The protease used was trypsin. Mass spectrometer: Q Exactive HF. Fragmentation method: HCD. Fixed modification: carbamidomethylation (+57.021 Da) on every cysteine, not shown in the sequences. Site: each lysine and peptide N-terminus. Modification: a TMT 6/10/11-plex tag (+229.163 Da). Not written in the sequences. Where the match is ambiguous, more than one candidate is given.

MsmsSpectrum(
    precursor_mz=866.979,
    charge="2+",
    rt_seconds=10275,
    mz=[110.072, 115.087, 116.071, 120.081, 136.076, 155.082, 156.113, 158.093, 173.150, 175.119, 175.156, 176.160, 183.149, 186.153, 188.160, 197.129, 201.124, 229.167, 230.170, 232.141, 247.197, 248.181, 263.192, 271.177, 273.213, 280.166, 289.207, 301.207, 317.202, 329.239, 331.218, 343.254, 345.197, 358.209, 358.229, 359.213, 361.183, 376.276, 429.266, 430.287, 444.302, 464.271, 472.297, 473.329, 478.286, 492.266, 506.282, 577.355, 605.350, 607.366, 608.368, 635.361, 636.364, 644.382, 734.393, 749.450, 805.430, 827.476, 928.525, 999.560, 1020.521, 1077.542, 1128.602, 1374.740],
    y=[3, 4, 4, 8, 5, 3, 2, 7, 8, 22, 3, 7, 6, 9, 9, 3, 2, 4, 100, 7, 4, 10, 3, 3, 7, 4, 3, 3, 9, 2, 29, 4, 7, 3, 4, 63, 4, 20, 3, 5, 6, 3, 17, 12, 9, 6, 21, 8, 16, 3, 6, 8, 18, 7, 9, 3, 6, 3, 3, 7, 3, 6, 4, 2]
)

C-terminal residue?
Residue: arginine (R).

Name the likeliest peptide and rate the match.
EFVEATGGGPLSALR (almost certain)

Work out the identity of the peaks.
230.170: tag ion
359.213: b1
331.218: a1
175.119: y1
506.282: b2
605.350: b3
734.393: b4
478.286: a2
120.081: immonium F
577.355: a3
158.093: y1-NH3
999.560: y11
805.430: b5
1077.542: b9
1128.602: y12
827.476: y9
928.525: y10
271.177: y2-NH3
1020.521: b8
1374.740: y14

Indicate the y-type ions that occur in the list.
y1, y9, y10, y11, y12 and y14.

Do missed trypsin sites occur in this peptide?
It has none.

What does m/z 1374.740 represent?
Ion: y14. m/z: 1374.740. Corresponds to the last 14 residues (FVEATGGGPLSALR), charge 1+.